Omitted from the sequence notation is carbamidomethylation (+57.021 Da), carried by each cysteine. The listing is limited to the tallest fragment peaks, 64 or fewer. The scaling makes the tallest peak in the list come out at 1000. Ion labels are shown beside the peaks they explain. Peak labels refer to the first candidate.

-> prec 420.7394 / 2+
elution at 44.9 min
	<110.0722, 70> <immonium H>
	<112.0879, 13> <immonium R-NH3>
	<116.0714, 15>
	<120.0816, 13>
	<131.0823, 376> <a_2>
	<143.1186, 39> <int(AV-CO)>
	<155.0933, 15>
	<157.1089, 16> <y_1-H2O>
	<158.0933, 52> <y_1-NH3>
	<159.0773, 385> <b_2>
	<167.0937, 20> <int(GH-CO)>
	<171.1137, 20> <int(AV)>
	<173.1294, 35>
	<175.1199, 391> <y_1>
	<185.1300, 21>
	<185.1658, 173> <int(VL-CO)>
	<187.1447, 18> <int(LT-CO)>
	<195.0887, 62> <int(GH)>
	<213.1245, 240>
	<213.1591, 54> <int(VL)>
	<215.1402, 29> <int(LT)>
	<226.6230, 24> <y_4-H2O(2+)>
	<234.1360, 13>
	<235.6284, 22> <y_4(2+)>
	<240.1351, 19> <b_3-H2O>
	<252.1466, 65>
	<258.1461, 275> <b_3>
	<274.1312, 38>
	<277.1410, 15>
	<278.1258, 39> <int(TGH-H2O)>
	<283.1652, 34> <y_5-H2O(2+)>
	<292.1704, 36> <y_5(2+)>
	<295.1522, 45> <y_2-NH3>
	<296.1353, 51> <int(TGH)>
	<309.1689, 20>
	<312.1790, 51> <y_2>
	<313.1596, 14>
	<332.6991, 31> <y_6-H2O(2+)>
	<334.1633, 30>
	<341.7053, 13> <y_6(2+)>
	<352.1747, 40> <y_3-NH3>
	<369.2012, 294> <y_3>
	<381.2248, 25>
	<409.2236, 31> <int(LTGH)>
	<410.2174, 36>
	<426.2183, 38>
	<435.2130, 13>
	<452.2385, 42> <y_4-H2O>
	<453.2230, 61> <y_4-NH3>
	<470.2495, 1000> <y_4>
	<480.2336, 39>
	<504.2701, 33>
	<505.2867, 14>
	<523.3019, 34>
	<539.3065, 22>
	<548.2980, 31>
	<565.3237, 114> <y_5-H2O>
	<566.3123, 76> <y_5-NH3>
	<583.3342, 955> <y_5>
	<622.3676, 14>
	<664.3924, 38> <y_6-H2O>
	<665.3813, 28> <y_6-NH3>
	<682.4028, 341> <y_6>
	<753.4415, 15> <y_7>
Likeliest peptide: SAVLTGHR (99%)
Modifications: none | Monoisotopic mass: 839.4613 Da | Error: +3.4 ppm | Protein match: EMILIN-1 (EMILIN1, Q9Y6C2) | Residues: 918-925 | Taxon: Homo sapiens | Measured neutral mass: 839.464 Da | Residues whose order the peaks leave open: none

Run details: Biological source: Homo sapiens. The experiment used HCD for fragmentation.